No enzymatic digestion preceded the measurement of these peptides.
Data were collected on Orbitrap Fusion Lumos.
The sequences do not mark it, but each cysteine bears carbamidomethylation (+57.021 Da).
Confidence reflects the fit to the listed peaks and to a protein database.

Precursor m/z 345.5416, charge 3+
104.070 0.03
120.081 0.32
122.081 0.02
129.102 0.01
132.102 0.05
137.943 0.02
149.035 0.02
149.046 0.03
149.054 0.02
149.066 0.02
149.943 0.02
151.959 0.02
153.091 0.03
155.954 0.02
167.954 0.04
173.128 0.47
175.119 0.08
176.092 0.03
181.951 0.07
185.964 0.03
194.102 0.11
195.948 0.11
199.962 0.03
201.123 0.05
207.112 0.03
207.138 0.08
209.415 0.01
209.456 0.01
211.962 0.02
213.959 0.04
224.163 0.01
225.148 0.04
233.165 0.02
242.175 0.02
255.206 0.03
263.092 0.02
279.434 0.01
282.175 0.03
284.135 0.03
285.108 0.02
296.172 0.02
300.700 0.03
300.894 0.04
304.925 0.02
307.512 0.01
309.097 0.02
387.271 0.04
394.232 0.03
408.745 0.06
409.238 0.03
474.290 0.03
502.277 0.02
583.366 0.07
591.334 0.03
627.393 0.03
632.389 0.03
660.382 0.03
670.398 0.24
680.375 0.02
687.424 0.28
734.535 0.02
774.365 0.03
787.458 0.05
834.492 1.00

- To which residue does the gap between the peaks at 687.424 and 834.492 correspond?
  Between the peaks lies a gap of 147.068, matching phenylalanine (F), for which the residue mass is 147.068.

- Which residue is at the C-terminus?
  Arginine, i.e. R.

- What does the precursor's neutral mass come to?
  1033.603 Da [(m/z − 1.00728) × 3].

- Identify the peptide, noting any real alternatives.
  SLFSGRLVR, 99%

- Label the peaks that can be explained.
  120.081 → imm(F)
173.128 → a2
175.119 → y1
201.123 → b2
300.700 → y5++
387.271 → y3
408.745 → y7-H2O++
409.238 → y7-NH3++
474.290 → y8++
583.366 → y5-NH3
670.398 → y6-NH3
687.424 → y6
834.492 → y7

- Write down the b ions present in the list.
  b2.

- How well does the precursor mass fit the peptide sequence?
  Referenced to the computed m/z of 345.5417, the error is -0.3 ppm.

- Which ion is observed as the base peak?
  The peak at m/z 834.492 belongs to y7, i.e. the last 7 residues (FSGRLVR), charge 1+.

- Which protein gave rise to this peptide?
  Lon protease homolog 2, peroxisomal (LONP2, Q86WA8), residues 754 to 762.